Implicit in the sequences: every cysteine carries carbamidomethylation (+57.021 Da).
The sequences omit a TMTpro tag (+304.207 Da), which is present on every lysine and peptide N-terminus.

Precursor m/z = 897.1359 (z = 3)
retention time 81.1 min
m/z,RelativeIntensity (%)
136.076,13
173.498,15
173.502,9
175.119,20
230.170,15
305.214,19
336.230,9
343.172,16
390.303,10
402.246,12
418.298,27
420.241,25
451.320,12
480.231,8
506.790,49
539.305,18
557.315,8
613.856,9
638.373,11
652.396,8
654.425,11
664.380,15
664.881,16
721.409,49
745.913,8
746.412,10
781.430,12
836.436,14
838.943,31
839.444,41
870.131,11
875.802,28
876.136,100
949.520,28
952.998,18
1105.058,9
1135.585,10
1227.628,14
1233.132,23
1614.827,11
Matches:
- LPRPEDTLTYADLDM(+15.99)VHLNR (confidence 99%)
Monoisotopic mass: 2688.3866 Da
Share of listed intensity explained: 64%
Bonds covered: 14 of 19
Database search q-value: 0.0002
Precursor neutral mass: 2688.386 Da
Fragment matches:
136.076 immonium Y
175.119 y1
305.214 whole tag
336.230 b3++
390.303 a1
402.246 y3
418.298 b1
506.790 b6++
539.305 y4
557.315 b7++
613.856 b8++
638.373 y5
654.425 b3-NH3
664.380 b9++
664.881 b9++ isotope
721.409 y6-CH4SO
745.913 b10++
746.412 b10++ isotope
781.430 b11++
836.436 y7-CH4SO
838.943 b12++
839.444 b12++ isotope
875.802 precursor-CH4SO+++
949.520 y8-CH4SO
952.998 b14++
1135.585 b17-H2O++

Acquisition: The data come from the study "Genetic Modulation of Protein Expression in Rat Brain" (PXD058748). The sample derives from Rattus norvegicus. Sample conditions: material: whole brain. Digested with trypsin. Which instrument and fragmentation? Orbitrap Fusion and HCD.